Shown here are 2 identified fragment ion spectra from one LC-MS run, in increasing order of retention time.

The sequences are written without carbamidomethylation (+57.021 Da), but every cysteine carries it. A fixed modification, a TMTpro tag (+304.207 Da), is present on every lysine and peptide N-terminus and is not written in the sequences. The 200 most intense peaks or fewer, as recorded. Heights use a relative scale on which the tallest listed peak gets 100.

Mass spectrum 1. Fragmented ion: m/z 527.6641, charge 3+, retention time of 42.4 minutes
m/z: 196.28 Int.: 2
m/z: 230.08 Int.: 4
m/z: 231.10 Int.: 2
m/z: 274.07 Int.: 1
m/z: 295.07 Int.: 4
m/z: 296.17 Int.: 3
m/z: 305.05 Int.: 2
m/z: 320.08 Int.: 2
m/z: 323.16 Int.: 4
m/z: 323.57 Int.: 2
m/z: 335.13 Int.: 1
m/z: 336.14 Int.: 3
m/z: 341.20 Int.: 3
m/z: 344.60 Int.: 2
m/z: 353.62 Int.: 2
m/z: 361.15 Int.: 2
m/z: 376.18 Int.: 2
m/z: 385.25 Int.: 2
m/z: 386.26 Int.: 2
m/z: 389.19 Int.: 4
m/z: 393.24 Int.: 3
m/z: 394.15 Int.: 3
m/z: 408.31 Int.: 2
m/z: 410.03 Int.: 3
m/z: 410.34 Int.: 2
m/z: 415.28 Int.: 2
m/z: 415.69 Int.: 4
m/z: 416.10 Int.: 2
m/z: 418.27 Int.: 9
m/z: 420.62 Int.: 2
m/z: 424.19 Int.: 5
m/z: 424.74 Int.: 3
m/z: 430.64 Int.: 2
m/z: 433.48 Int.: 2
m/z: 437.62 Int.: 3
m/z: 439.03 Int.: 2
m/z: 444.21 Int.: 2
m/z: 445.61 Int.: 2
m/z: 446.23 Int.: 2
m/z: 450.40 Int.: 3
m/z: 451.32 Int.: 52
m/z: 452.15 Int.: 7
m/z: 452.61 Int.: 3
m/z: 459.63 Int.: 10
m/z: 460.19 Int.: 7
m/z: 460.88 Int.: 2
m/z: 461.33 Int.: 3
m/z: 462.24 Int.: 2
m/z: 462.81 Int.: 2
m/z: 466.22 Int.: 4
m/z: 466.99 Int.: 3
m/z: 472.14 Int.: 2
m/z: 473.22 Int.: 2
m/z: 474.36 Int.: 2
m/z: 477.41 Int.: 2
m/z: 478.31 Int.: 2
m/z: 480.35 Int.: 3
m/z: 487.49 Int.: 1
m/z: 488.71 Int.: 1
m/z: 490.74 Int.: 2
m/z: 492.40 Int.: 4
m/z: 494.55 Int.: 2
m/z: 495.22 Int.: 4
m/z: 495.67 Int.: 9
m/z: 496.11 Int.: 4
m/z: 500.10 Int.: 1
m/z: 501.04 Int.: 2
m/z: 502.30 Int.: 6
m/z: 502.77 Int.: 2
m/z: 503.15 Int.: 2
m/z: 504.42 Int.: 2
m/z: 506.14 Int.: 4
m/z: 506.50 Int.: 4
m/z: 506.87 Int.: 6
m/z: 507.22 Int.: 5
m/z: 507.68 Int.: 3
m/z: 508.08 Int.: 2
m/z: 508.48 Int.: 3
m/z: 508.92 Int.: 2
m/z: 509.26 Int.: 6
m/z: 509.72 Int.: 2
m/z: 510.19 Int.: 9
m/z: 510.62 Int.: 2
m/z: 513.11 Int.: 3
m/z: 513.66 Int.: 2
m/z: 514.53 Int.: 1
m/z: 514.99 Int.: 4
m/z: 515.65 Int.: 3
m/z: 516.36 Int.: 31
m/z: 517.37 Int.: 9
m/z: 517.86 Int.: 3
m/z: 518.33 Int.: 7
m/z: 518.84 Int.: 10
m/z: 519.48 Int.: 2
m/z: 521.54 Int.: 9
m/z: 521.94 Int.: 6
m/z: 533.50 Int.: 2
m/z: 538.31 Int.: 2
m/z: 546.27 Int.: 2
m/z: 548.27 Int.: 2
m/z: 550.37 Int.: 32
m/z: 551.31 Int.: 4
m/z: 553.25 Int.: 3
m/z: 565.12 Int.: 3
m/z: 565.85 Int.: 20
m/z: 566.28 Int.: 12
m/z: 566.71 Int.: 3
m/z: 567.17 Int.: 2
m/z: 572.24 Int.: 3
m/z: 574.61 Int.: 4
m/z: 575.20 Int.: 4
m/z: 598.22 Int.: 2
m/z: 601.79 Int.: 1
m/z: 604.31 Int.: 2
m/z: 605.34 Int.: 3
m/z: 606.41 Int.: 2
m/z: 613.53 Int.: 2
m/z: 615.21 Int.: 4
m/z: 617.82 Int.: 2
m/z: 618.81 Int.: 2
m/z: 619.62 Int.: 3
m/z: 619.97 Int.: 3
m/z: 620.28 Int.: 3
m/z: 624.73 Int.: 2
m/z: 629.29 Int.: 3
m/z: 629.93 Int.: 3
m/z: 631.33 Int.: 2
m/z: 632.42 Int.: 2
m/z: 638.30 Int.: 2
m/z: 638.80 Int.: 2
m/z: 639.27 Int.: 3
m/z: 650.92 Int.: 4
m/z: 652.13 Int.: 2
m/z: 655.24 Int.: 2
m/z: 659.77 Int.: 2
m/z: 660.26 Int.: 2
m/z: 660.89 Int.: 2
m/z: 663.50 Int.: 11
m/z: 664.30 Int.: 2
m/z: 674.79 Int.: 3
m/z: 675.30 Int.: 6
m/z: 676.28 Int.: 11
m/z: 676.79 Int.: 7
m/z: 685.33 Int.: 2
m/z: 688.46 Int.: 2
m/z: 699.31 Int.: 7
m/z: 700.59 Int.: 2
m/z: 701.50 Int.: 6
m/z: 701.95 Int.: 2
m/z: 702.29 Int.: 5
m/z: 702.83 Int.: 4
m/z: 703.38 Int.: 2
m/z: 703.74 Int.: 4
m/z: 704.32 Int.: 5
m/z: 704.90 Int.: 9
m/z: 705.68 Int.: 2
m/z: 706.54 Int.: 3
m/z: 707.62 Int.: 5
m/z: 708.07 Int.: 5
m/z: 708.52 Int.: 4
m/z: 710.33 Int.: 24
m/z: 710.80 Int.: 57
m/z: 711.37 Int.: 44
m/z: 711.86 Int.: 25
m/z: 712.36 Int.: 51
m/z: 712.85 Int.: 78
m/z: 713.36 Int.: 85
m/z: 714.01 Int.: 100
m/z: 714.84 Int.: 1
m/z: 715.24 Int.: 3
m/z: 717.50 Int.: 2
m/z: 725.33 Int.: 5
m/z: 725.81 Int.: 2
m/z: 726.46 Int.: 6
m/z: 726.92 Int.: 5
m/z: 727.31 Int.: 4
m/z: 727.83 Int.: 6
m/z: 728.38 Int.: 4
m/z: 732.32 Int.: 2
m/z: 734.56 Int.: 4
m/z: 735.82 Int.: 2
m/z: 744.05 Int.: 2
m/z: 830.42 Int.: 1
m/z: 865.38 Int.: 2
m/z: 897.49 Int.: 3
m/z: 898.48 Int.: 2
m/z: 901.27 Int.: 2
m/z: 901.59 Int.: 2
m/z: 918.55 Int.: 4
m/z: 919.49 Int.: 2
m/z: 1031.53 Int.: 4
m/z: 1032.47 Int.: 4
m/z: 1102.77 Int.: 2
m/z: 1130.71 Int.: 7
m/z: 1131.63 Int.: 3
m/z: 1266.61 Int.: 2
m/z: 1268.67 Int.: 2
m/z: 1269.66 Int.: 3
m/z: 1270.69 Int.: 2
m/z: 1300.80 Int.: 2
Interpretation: RPSAMALVK
Match probability: 90%
Also possible: none
Bonds covered: 4 of 8; From protein: Wee1-like protein kinase (WEE1, P30291); Species: Homo sapiens; Observed mass: 1579.970 Da
Peak labels: 451.32 -> y1+ | 452.15 -> y1+ isotope | 459.63 -> b6++ | 516.36 -> b7++ | 550.37 -> y2+ | 551.31 -> y2+ isotope | 565.85 -> b8++ | 663.50 -> y3+ | 734.56 -> y4+ | 918.55 -> b6+ | 919.49 -> b6+ isotope | 1031.53 -> b7+ | 1130.71 -> b8+ | 1131.63 -> b8+ isotope

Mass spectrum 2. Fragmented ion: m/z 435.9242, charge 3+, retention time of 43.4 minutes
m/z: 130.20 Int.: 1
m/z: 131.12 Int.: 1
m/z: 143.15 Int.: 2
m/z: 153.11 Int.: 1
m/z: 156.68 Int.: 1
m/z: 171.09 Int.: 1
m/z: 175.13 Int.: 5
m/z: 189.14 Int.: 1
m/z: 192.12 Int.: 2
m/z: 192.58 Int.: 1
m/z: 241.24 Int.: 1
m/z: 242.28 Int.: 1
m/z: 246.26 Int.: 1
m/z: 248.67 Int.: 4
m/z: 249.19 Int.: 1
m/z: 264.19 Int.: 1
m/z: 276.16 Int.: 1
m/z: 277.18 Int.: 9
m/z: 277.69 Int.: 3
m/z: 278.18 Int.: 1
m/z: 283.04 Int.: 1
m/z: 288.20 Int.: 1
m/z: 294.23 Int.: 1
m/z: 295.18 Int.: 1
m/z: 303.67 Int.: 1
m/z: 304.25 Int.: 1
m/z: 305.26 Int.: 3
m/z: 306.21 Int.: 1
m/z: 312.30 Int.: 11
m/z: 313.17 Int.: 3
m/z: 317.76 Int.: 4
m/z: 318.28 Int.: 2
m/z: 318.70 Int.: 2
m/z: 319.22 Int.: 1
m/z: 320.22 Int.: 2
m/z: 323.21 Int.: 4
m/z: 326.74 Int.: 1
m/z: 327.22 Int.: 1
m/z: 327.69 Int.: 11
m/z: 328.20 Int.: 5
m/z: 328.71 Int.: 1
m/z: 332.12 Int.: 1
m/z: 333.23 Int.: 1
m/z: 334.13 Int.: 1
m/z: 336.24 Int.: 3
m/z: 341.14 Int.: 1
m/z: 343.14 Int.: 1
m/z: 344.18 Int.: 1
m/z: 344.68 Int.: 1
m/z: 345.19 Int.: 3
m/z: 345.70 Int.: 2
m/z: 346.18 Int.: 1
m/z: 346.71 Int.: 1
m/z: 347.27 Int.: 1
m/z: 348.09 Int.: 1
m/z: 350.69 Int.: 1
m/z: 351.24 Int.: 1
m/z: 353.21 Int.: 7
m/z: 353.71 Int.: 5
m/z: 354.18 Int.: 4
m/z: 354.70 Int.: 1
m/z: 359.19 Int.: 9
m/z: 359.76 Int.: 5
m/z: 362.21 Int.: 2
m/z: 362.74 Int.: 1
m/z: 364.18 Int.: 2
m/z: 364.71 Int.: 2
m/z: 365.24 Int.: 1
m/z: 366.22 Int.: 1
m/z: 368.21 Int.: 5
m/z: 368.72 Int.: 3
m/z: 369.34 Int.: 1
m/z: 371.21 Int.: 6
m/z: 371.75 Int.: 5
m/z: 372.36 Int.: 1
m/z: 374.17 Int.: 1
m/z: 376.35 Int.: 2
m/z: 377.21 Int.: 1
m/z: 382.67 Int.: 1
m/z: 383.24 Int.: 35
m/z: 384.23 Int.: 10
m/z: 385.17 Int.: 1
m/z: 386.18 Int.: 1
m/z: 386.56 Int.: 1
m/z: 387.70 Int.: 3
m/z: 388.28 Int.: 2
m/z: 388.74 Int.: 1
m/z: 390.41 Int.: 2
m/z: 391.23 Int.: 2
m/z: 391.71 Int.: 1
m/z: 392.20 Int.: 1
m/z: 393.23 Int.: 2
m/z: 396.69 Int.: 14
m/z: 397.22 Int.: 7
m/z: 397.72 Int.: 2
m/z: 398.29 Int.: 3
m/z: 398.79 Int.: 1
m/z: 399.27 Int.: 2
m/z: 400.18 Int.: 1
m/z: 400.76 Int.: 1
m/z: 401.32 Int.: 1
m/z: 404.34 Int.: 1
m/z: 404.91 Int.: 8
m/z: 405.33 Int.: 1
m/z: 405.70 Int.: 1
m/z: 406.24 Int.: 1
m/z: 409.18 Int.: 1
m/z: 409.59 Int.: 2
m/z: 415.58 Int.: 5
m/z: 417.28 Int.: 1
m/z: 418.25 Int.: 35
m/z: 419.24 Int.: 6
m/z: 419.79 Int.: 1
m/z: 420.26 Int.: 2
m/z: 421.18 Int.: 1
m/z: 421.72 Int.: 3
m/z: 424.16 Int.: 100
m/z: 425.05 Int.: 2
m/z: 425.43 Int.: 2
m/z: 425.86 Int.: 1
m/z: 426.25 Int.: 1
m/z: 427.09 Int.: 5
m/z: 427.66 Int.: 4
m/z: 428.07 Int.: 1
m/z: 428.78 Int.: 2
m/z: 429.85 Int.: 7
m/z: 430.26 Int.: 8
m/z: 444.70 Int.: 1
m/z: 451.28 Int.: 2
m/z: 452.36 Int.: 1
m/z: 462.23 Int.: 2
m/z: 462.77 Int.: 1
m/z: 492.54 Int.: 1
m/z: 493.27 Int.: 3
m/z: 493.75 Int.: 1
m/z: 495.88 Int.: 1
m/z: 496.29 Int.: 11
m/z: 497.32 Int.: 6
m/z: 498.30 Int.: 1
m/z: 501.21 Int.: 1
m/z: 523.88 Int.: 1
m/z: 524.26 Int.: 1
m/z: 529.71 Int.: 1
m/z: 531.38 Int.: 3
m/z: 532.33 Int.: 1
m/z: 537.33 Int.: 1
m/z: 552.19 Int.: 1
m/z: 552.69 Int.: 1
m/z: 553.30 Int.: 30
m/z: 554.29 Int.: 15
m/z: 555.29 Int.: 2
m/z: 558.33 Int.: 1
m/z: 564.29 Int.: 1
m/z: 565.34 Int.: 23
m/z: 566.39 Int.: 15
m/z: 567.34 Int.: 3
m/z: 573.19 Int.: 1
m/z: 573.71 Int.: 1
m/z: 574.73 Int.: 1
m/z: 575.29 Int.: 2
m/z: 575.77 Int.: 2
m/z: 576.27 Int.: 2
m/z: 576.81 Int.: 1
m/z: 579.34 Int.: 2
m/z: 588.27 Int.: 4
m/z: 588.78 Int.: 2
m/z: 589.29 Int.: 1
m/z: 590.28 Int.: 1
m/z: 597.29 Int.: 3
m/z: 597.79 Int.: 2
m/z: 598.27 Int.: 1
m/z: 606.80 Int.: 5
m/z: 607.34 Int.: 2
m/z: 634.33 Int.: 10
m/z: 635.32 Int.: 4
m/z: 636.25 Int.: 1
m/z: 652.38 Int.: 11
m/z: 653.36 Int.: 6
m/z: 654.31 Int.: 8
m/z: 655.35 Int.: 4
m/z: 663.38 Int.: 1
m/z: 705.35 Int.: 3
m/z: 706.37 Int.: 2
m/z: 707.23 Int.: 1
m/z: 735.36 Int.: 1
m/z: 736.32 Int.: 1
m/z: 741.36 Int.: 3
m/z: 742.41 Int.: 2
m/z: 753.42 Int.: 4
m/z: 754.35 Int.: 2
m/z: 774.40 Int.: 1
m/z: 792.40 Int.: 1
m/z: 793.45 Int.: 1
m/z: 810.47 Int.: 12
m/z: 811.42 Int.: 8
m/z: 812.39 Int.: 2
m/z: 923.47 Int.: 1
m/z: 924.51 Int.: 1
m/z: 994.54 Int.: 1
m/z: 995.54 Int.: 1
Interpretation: LFSTGLAHR
Match probability: 99%
Also possible: none
Bonds covered: 8 of 8; From protein: ATP-dependent RNA helicase DDX51 (DDX51, Q8N8A6); Species: Homo sapiens; Observed mass: 1304.751 Da
Peak labels: 175.13 -> y1+ | 248.67 -> y4++ | 277.18 -> y5++ | 312.30 -> y2+ | 327.69 -> y6++ | 371.21 -> y7++ | 383.24 -> y3+ | 384.23 -> y3+ isotope | 396.69 -> b5-H2O++ | 418.25 -> b1+ | 419.24 -> b1+ isotope | 462.23 -> b6++ | 496.29 -> y4+ | 553.30 -> y5+ | 554.29 -> y5+ isotope | 565.34 -> b2+ | 634.33 -> b3-H2O+ | 635.32 -> b3-H2O+ isotope | 652.38 -> b3+ | 653.36 -> b3+ isotope | 654.31 -> y6+ | 655.35 -> y6+ isotope | 741.36 -> y7+ | 753.42 -> b4+ | 754.35 -> b4+ isotope | 810.47 -> b5+ | 811.42 -> b5+ isotope

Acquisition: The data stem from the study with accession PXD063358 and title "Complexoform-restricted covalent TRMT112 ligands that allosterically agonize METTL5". Sample source (organism): Homo sapiens. Ramos cells treated with competitors (50 µM, 3 h) then alkyne probes (10 µM, 1 h); lysate click-conjugated to biotin-azide, streptavidin-enriched, on-bead trypsin digest, TMT labelled, fractionated; C18 nanoLC, Orbitrap MS3-based TMT quantification. The sample: strain: Ramos; material: cells; extract: streptavidin enrichment of probe-labelled proteins (protein-directed ABPP); method: TMT multiplex, MS3, Orbitrap; multiplexed conditions: DMSO or competitors FWG-1A, FWG-1B, FWG-2A, FWG-2B (50 µM, 3 h) followed by alkyne probes FWG-3A, FWG-3B, FWG-4A, FWG-4B (10 µM, 1 h); fraction: 01. The sample was digested using trypsin. Fragmentation: CID. Fragments were measured at unit resolution, so match them within 0.5 m/z.